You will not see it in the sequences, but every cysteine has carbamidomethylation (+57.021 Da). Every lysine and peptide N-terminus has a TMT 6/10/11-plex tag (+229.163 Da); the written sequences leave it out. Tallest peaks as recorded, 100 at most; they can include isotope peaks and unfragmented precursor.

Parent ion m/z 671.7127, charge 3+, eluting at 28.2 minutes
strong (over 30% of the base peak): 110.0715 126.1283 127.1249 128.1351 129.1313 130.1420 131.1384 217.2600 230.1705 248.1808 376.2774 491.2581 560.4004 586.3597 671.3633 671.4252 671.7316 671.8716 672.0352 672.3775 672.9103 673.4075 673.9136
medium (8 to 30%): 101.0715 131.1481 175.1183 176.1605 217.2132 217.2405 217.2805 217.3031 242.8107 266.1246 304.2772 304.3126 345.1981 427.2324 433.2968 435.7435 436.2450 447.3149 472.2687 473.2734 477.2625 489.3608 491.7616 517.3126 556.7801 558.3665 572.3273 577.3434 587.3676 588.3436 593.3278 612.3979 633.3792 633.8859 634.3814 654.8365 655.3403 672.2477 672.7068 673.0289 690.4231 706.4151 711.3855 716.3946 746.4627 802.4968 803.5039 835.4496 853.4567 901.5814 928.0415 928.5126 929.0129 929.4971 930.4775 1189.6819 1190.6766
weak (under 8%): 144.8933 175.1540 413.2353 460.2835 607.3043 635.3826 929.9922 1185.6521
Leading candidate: MVQQHQMVNQALK - 99%
Theoretical neutral mass: 2012.1065 Da
Precursor mass error: +4.8 ppm
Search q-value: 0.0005
Protein: BolA family member 3 (Bola3, A0ABK0LLV6)
Protein positions: 164-176
Order taken from the database: M1-V2, N9-Q10
What each peak is: 101.07 Imm-Q | 110.07 Imm-H | 126.13 tag reporter | 127.12 tag reporter | 128.14 tag reporter | 129.13 tag reporter | 130.14 tag reporter | 131.14 tag reporter | 131.15 tag reporter | 230.17 whole tag | 376.28 y_1 | 427.23 b_5^2+ | 460.28 b_2 | 489.36 y_2 | 491.26 b_6^2+ | 491.76 b_6^2+ isotope | 556.78 b_7^2+ | 560.40 y_3 | 572.33 y_8-17^2+ | 588.34 b_3 | 654.84 b_9-17^2+ | 655.34 b_9-17^2+ isotope | 716.39 b_4 | 802.50 y_5 | 803.50 y_5 isotope | 835.45 b_5-18 | 853.46 b_5 | 901.58 y_6

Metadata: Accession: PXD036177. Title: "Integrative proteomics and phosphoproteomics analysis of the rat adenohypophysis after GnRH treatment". Sample origin: Rattus norvegicus. The sample: material: adenohypophysis; multiplexed conditions: negative control and GnRH (gonadorelin) treated. Proteins were proteolysed with trypsin. Acquisition: HCD on Q Exactive HF.